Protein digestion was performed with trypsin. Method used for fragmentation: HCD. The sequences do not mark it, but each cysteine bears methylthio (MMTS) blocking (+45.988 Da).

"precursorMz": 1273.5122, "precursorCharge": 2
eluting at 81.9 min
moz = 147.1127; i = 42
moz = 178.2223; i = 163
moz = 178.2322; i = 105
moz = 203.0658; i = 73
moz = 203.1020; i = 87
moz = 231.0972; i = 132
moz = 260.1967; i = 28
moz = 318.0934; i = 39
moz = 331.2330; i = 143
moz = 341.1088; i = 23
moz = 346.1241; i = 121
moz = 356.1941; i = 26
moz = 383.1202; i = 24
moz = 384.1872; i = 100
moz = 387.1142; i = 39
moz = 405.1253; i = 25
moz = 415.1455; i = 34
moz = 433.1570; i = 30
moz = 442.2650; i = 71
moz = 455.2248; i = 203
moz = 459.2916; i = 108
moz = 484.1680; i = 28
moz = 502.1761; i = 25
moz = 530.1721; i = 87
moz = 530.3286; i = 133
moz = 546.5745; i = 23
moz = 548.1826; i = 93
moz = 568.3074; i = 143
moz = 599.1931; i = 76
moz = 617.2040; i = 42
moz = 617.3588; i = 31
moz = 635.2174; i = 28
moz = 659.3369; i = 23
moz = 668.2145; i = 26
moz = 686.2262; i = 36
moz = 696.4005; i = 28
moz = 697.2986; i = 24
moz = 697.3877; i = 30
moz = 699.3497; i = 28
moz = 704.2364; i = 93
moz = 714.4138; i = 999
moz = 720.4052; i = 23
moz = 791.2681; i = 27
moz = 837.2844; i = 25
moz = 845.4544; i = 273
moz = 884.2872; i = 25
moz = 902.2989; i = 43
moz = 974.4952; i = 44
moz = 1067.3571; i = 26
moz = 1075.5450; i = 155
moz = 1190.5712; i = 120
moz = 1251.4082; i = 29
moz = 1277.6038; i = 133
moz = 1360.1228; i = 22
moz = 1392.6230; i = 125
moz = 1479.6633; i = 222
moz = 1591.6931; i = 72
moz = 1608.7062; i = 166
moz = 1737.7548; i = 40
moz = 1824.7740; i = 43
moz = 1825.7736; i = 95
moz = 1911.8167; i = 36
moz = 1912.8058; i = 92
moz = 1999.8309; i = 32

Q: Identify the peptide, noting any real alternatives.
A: TEDSDSSSEESDSDTEMPSAQAIK - 0.99

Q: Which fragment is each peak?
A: 147.1127 [y1], 203.0658 [DS internal], 203.1020 [a2], 231.0972 [b2], 260.1967 [y2], 318.0934 [DSD internal], 331.2330 [y3], 346.1241 [b3], 384.1872 [PSAQ internal], 405.1253 [DSDS internal], 415.1455 [b4-H2O], 433.1570 [b4], 442.2650 [y4-NH3], 455.2248 [PSAQA internal], 459.2916 [y4], 530.1721 [b5-H2O], 530.3286 [y5], 548.1826 [b5], 568.3074 [PSAQAI internal], 617.2040 [b6-H2O], 617.3588 [y6], 635.2174 [b6], 696.4005 [y7-H2O], 697.3877 [y7-NH3], 704.2364 [b7-H2O], 714.4138 [y7], 791.2681 [b8-H2O], 845.4544 [y8], 974.4952 [y9], 1067.3571 [b10], 1075.5450 [y10], 1190.5712 [y11], 1251.4082 [b12-H2O], 1277.6038 [y12], 1392.6230 [y13], 1479.6633 [y14], 1608.7062 [y15], 1737.7548 [y16], 1824.7740 [y17], 1911.8167 [y18]

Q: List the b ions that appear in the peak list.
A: b2, b3, b4, b5, b6 and b10.